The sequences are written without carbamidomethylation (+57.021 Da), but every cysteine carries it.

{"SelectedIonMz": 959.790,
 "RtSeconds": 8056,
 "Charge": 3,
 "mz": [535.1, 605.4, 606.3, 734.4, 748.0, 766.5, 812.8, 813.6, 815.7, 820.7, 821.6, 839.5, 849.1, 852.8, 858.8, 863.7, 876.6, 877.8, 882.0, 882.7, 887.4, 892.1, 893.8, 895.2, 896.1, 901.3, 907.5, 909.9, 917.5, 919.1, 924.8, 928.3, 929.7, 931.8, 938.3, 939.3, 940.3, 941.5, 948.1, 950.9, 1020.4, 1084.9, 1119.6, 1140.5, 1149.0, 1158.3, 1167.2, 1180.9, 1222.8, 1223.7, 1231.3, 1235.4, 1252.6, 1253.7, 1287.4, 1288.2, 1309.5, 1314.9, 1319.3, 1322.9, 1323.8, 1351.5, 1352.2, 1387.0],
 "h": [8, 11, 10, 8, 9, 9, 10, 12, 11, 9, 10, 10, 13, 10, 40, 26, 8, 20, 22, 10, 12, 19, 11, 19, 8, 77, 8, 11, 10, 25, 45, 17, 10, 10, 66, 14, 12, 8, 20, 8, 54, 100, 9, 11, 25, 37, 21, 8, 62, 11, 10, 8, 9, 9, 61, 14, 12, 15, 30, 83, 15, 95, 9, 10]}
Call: IQDAVLNEYHRLGDTEALEFEEAGAS (0.90)
Intensity explained: 54%; Backbone bonds with an ion: 12 of 25; Source protein: Putative septation protein SpoVG (spoVG, P28015); Position in protein: 72-97; Taxon: Bacillus subtilis; Precursor neutral mass: 2876.348 Da
Annotated peaks:
  812.8 b14²⁺
  839.5 y8
  858.8 b22³⁺
  863.7 b15²⁺
  901.3 b24³⁺
  924.8 b25³⁺
  928.3 b16²⁺
  1020.4 b18²⁺
  1084.9 b19²⁺
  1119.6 y20²⁺
  1158.3 b20²⁺
  1222.8 b21²⁺
  1235.4 y12-H2O
  1253.7 y12
  1287.4 b22²⁺
  1322.9 b23²⁺
  1351.5 b24²⁺
  1387.0 b25²⁺

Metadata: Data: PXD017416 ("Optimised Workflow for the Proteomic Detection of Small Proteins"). The sample was taken from Bacillus subtilis subsp. subtilis str. 168. Experimental condition: strain: 168 trp+; material: cells; extract: Lys-C digest; method: LTQ Orbitrap Elite, CID. Precursor fragmentation: CID. Fragment m/z values are accurate only to about 0.5.